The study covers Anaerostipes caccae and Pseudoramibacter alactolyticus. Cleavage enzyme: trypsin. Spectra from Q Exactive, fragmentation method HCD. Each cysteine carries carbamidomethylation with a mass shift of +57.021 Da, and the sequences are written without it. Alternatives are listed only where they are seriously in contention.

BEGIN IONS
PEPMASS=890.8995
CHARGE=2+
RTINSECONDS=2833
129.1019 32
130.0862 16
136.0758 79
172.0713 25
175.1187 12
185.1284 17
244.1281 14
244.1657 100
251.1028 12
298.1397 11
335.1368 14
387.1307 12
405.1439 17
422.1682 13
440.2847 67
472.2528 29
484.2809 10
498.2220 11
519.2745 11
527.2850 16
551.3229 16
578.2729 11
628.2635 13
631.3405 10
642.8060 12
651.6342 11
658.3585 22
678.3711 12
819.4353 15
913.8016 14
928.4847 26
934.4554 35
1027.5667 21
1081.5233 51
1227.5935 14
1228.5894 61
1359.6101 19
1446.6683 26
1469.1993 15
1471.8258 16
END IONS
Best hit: GNYSMFFN[Deamidated]SYEPVPK, very high
Modified residues: deamidation on N8
Calculated mass: 1779.7814 Da
Precursor error: +1.7 ppm
Intensity explained: 62%
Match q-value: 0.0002
Organism: Anaerostipes caccae
Measured neutral mass: 1779.784 Da
Order not fixed by the main ion series: G1-N2, S9-E11, P12-V13, P14-K15
What each peak is: 244.1657 (y2+) | 136.0758 (imm Y) | 440.2847 (y4+) | 1228.5894 (y10+) | 1081.5233 (y9+) | 934.4554 (y8+) | 129.1019 (y1-H2O+) | 1446.6683 (y12+) | 172.0713 (b2+) | 405.1439 (b4-NH3+) | 551.3229 (y5-H2O+) | 130.0862 (y1-NH3+) | 819.4353 (y7+) | 335.1368 (b3+) | 422.1682 (b4+) | 251.1028 (int YS)